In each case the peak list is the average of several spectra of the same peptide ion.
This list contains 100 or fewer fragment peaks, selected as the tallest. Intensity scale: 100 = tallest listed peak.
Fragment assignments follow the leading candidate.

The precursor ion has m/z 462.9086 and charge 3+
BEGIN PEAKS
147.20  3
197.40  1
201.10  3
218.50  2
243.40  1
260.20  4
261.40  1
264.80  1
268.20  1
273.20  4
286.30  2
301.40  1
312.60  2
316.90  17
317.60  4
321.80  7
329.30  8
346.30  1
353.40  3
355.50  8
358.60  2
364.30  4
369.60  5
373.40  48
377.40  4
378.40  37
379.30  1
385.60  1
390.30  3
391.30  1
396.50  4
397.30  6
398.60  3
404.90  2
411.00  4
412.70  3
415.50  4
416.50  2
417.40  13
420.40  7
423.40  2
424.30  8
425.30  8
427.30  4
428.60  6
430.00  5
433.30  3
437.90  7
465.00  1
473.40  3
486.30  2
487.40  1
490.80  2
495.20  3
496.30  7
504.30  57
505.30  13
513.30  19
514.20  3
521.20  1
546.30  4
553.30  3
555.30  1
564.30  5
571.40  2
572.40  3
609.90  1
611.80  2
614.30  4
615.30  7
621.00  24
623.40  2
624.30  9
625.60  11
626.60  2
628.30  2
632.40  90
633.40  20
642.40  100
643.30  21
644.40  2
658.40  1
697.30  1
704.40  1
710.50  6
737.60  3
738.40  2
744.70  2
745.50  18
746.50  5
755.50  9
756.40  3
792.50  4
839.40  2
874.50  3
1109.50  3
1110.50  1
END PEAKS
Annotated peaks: 147.20 (y1+ +K), 260.20 (y2+ +I), 504.30 (y4+ +DE), 632.40 (y5+ +Q), 316.90 (y5++), 745.50 (y6+ +I), 373.40 (y6++), 874.50 (y7+ +E), 437.90 (y7++), 473.40 (y8++ +A), 329.30 (b3+ +QEA), 513.30 (b5+ +IA), 642.40 (b6+ +E), 321.80 (b6++), 755.50 (b7+ +I), 378.40 (b7++), 564.30 (b10++ +QDE), 424.30 (b4-H2O+), 496.30 (b5-NH3+), 624.30 (b6-H2O+), 621.00 (b11++ or y11-H2O++), 505.30 (y4+ M+1), 514.20 (b5+ M+1), 633.40 (y5+ M+1), 643.30 (b6+ M+1), 746.50 (y6+ M+1), 756.40 (b7+ M+1)
Assignment: QEAIAEIQDEIK (near certain, 99%)
Modified residues: none | Matched intensity: 72% | Bonds covered: 8 of 11 | Organism: Schizosaccharomyces pombe

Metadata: Sample: Schizosaccharomyces pombe. Fragmentation type: CID. Fragment tolerance: 0.5 m/z.